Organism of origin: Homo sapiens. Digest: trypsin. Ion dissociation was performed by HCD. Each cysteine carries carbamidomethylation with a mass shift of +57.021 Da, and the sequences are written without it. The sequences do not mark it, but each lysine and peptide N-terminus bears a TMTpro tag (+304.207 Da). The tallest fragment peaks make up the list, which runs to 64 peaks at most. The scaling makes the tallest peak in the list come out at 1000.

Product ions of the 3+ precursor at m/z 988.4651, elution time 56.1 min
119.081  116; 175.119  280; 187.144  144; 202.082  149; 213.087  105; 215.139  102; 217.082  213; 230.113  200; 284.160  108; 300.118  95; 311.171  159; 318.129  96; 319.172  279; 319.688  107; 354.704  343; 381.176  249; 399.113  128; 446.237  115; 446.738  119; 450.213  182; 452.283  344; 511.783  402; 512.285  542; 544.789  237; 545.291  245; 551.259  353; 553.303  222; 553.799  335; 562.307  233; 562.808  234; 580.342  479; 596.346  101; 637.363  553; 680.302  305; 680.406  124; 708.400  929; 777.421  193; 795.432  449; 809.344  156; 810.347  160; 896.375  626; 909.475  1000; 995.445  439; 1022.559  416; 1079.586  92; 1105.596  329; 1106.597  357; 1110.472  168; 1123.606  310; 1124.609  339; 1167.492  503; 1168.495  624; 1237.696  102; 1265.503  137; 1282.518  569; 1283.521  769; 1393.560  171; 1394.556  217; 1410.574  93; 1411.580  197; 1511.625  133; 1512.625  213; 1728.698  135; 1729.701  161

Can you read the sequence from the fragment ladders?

The precursor's neutral mass is 2962.373 Da, given m/z 988.4651 and charge 3+.

Start at 19.018 (water plus a proton) and follow the y series from the C-terminus:
y1 175.119: +156.101 = R
y3 319.172: +144.053 = possibly G + S (order not shown)
y4 450.213: +131.041 = M
y5 551.259: +101.046 = T
y6 680.302: +129.043 = E
y7 809.344: +129.042 = E
y8 896.375: +87.031 = S
y9 995.445: +99.070 = V
y10 1110.472: +115.027 = D
y11 1167.492: +57.020 = G
y12 1282.518: +115.026 = a gap consistent with D
y13 1410.574: +128.056 = Q
y14 1511.625: +101.051 = T
Remainder from the last y ion to MH+: 1451.76 = residues not identified by this step

b ions, from the N-terminus, starting at a proton (1.007):
b1 452.283: +451.276 = F with the terminal +304.21
b2 580.342: +128.059 = Q
b3 637.363: +57.021 = G
b4 708.400: +71.037 = A
b5 795.432: +87.032 = S
b6 909.475: +114.043 = N
b7 1022.559: +113.084 = L/I
b8 1123.606: +101.047 = T

Joining the ladders at b 1123.606 and y 1511.625: 329.16 = residues not identified by this step

From these steps alone: FQGASNLT<gap 329.16>TQ<gap 115.026>GDVSEETM<gap 144.053>R. Leu and Ile weigh the same, so both are written L.

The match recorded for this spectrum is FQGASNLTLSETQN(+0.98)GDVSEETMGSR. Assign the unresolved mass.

LSE accounts for the 329.16 gap (calc. 329.159).
N(+0.98) accounts for the 115.026 gap (calc. 115.027).
GS accounts for the 144.053 gap (calc. 144.053).
The whole peptide comes to 2962.379 Da, against 2962.373 measured.

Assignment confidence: 98%
Fragment matches: 175.119 is y(1); 187.144 is LT-CO internal; 202.082 is SN internal; 215.139 is LT internal; 217.082 is SE internal; 230.113 is TQ internal; 300.118 is SET-H2O internal; 318.129 is SET internal; 319.172 is y(3); 450.213 is y(4); 452.283 is b(1); 551.259 is y(5); 580.342 is b(2); 637.363 is b(3); 680.302 is y(6); 680.406 is a(4); 708.400 is b(4); 777.421 is b(5)-H2O; 795.432 is b(5); 809.344 is y(7); 810.347 is y(7)+i; 896.375 is y(8); 909.475 is b(6); 995.445 is y(9); 1022.559 is b(7); 1105.596 is b(8)-H2O; 1106.597 is b(8)-H2O+i; 1110.472 is y(10); 1123.606 is b(8); 1124.609 is b(8)+i; 1167.492 is y(11); 1168.495 is y(11)+i; 1265.503 is y(12)-NH3; 1282.518 is y(12); 1283.521 is y(12)+i; 1393.560 is y(13)-NH3; 1394.556 is y(13)-NH3+i; 1410.574 is y(13); 1511.625 is y(14); 1512.625 is y(14)+i